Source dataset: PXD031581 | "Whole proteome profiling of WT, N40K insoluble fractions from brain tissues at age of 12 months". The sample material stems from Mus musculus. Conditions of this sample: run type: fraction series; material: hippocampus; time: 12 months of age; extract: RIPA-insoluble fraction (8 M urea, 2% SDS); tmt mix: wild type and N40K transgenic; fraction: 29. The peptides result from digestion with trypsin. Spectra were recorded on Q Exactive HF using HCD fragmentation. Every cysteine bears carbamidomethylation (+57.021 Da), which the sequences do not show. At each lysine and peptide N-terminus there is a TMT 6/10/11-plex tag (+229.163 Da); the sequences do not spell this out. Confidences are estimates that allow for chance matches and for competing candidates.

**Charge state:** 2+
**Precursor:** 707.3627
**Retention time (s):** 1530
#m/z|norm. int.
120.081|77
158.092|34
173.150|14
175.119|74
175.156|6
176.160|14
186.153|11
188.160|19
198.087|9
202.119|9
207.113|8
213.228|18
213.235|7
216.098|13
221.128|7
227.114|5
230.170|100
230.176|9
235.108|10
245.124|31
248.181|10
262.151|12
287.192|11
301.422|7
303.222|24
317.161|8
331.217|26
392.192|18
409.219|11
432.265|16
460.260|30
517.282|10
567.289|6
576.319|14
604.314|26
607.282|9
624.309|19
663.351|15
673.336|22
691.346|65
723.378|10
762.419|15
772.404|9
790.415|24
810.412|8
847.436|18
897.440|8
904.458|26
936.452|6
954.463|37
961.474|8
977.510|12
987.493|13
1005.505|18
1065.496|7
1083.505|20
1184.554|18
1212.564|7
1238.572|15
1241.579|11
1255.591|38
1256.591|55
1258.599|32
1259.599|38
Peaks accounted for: 230.17 -> cleaved tag | 120.08 -> imm(F) | 175.12 -> y1+ | 691.35 -> b5+ | 954.46 -> y10+ | 158.09 -> y1-NH3+ | 245.12 -> y2-NH3+ | 460.26 -> b2+ | 604.31 -> b4+ | 904.46 -> b8+ | 331.22 -> b1+ | 303.22 -> a1+ | 790.42 -> b6+ | 673.34 -> b5-H2O+ | 1083.51 -> y11+ | 624.31 -> y6+ | 392.19 -> y3-NH3+ | 1005.51 -> b9+ | 847.44 -> b7+ | 432.27 -> a2+ | 762.42 -> a6+ | 663.35 -> a5+ | 576.32 -> a4+ | 987.49 -> b9-H2O+ | 216.10 -> internal GGT | 262.15 -> y2+ | 977.51 -> a9+ | 409.22 -> y3+ | 235.11 -> internal FS | 517.28 -> b3+ | 723.38 -> y7+ | 198.09 -> internal GGT-H2O | 772.40 -> b6-H2O+ | 607.28 -> y6-NH3+ | 207.11 -> internal FS-CO | 897.44 -> y9+ | 810.41 -> y8+ | 1065.50 -> y11-H2O+ | 567.29 -> y5+ | 936.45 -> y10-H2O+
Ranked matches:
#1 TEGSSVGGTFSR (prob. 99%)
Mods: only the fixed ones
Elemental formula: C56[13C]4H97N16[15N]O22
Calculated monoisotopic mass: 1412.7099 Da
Error: +0.7 ppm
Matched intensity: 71%
Bonds covered: 11 of 11
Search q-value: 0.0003
Species: Mus musculus
Neutral mass: 1412.711 Da
Residues the ladder does not order: none